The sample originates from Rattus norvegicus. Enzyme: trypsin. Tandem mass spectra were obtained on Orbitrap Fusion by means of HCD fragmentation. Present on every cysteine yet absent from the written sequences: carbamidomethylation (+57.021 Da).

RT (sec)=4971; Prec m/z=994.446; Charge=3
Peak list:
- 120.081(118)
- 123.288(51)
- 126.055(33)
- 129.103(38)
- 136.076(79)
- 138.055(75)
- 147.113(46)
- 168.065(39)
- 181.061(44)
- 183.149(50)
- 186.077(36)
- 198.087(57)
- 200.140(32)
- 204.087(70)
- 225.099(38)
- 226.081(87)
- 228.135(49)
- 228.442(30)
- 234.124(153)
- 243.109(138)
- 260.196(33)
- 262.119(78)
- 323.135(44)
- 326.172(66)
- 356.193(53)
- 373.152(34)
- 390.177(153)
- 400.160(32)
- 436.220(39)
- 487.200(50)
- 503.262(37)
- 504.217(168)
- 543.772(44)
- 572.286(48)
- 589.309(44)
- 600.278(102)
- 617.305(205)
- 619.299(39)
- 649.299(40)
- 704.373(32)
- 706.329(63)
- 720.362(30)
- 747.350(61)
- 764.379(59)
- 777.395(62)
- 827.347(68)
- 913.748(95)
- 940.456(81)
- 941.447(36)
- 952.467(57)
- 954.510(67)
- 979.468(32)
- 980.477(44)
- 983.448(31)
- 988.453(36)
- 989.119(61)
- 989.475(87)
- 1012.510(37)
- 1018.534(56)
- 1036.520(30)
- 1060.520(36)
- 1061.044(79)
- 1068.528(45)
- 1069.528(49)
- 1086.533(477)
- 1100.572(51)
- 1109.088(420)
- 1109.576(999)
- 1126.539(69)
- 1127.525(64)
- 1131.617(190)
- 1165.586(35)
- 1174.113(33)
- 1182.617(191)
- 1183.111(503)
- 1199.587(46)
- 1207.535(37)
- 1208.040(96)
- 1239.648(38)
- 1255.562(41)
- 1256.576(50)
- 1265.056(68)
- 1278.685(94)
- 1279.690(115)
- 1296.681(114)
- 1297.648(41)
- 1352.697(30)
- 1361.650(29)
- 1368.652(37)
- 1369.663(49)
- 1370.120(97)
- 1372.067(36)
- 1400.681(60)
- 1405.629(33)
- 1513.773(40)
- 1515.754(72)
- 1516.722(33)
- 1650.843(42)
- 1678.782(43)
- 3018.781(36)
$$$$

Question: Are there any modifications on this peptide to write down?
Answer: No, nothing to report.

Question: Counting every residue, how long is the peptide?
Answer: It has 23 residues.

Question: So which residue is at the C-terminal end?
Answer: The residue is lysine (K).

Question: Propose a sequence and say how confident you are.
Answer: QNPLDCTCSNIYFLEWYKENMQK (0.99)

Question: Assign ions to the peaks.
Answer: 147.11 y(1)+ | 649.30 y(5)+ | 777.40 y(6)+ | 940.46 y(7)+ | 1126.54 y(8)+ | 1255.56 y(9)+ | 1368.65 y(10)+ | 1515.75 y(11)+ | 1678.78 y(12)+ | 1127.53 y(17)++ | 1207.54 y(18)++ | 1265.06 y(19)++ | 1370.12 y(21)++ | 913.75 y(21)+++ | 243.11 b(2)+ | 129.10 y(1)-H2O+ | 619.30 y(9)-H2O++ | 225.10 b(2)-H2O+ | 226.08 b(2)-NH3+ | 323.14 b(3)-NH3+ | 436.22 b(4)-NH3+ | 988.45 prec-H2O+++ | 120.08 immonium F | 136.08 immonium Y | 1208.04 y(18)++ M+1 | 1256.58 y(9)+ M+1 | 1369.66 y(10)+ M+1
Further peaks fit a co-eluting peptide: NFQNIFPPSATLHLSNIPPSVSEDDLK (3+), giving 260.20 y(2)+ | 262.12 b(2)+ | 390.18 b(3)+ | 617.31 b(5)+ | 706.33 y(6)+ | 764.38 b(6)+ | 989.48 y(9)+ | 1086.53 y(10)+ | 1513.77 y(14)+ | 1650.84 y(15)+